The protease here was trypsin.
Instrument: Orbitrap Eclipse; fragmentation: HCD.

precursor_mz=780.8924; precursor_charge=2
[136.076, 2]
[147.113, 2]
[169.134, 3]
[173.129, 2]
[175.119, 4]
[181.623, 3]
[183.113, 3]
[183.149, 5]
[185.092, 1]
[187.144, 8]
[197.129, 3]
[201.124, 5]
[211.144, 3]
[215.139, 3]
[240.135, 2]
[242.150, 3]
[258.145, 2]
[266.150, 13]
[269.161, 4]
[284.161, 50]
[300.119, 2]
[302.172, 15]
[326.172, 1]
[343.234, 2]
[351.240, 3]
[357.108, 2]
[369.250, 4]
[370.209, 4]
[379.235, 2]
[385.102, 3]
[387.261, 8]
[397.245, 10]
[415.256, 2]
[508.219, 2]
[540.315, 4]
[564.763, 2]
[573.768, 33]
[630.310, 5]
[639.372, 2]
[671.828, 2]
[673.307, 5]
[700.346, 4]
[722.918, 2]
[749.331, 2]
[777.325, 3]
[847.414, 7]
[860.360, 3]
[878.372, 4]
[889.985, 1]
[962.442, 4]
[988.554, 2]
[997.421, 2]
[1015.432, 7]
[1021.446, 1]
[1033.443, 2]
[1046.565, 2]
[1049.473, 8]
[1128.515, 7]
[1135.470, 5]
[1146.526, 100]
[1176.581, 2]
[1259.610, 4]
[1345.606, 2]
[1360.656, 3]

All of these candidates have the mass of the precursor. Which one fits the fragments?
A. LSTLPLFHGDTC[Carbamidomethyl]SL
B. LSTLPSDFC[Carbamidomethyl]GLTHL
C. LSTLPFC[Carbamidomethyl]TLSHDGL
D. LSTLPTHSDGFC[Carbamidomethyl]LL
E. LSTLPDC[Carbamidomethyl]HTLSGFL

Candidate B. Matched b and y ions stand at 10 for A, 15 for B, 9 for C, 9 for D and 9 for E.

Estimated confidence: 99%
Labelled peaks: {"y10": 1146.526, "b3-H2O": 284.161, "y10++": 573.768, "b3": 302.172, "b4-H2O": 397.245, "int. TL-CO": 187.144, "a4": 387.261, "y9": 1049.473, "y7": 847.414, "y10-H2O": 1128.515, "int. LP-CO": 183.149, "y11++": 630.310, "b2": 201.124, "y8": 962.442, "y2": 269.161, "y5": 540.315, "y6": 700.346, "y11": 1259.610, "y3": 370.209, "int. TL": 215.139, "int. TL-H2O": 197.129, "int. LP": 211.144, "y12": 1360.656, "b2-H2O": 183.113, "b4": 415.256, "y12-H2O++": 671.828, "int. PSD": 300.119, "a2": 173.129, "y10-H2O++": 564.763, "int. PS": 185.092}